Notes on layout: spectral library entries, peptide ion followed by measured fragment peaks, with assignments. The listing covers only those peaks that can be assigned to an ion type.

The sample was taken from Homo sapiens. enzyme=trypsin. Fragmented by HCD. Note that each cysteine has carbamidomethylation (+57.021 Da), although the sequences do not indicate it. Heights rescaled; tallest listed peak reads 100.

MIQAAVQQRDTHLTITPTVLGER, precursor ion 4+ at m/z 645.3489
110.071 ; intensité 8.61 imm(H)
175.119 ; intensité 7.71 y(1)
200.102 ; intensité 4.53 internal-QA
217.137 ; intensité 100.00 a(2)
239.114 ; intensité 4.70 internal-TH
242.150 ; intensité 5.55 internal-IQ
245.131 ; intensité 17.00 b(2)
271.139 ; intensité 4.11 internal-QAA
352.198 ; intensité 4.52 internal-THL
361.182 ; intensité 19.62 y(3)
373.190 ; intensité 8.30 b(3)
386.221 ; intensité 14.49 y(7)^2+
474.266 ; intensité 22.24 y(4)
573.335 ; intensité 12.46 y(5)
674.381 ; intensité 12.21 y(6)
690.340 ; intensité 4.64 b(12)^2+
719.403 ; intensité 4.68 y(13)^2+
736.071 ; intensité 4.92 y(20)^3+
736.403 ; intensité 7.29 y(20)^3+ isotope
753.424 ; intensité 5.47 y(7)-H2O
771.434 ; intensité 69.29 y(7)
778.757 ; intensité 11.46 y(21)^3+
788.407 ; intensité 4.54 b(14)-H2O^2+
797.409 ; intensité 5.32 b(14)^2+
854.469 ; intensité 4.39 y(8)-H2O
872.480 ; intensité 33.35 y(8)
895.969 ; intensité 4.34 b(16)-NH3^2+
985.565 ; intensité 18.20 y(9)
1068.082 ; intensité 4.98 y(19)^2+
1068.589 ; intensité 8.67 y(19)^2+ isotope
1086.613 ; intensité 31.74 y(10)
1199.702 ; intensité 8.58 y(11)
Confidence: 0.99